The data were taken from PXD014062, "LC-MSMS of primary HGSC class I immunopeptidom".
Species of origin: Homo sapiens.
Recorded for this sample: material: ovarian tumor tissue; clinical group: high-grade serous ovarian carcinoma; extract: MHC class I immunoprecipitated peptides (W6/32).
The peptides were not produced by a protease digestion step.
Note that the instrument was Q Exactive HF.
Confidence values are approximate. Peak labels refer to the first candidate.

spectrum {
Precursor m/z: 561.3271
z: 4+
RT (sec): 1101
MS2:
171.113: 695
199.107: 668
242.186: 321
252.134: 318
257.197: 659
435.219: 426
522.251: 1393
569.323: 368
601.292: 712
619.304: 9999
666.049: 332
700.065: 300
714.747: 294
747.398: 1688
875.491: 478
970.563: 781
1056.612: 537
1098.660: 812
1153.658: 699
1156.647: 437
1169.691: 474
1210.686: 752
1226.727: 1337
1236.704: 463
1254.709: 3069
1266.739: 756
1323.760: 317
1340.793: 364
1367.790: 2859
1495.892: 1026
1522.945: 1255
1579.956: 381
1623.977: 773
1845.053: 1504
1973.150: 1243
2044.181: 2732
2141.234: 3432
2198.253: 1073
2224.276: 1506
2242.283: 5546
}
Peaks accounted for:
435.219 y5
522.251 y6 +S
619.304 y7 +P
747.398 y8 +K
875.491 y9 +K
1845.053 y18
1973.150 y19 +K
2044.181 y20 +A
2141.234 y21 +P
199.107 b2 +TP
1254.709 b12
1367.790 b13 +I
1495.892 b14 +K
1623.977 b15 +K
601.292 y7-H2O
970.563 y10-H2O
252.134 b3-H2O
569.323 b11-H2O^2+
1236.704 b12-H2O
171.113 a2
1226.727 a12
2242.283 parent
242.186 internal-IK
257.197 internal-KK
Match: TPAKKTRPSSTVIKKPSGGSSK
Certainty: 0.90
Modifications: none
Calculated mass: 2241.2805 Da
Precursor mass error: -0.5 ppm
Intensity explained: 81%
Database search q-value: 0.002
Source protein: Heterochromatin protein 1-binding protein 3 (HP1BP3, Q5SSJ5)
Residues: 504-525
Species: Homo sapiens
Residues whose order the peaks leave open: K5-V12, G18-K22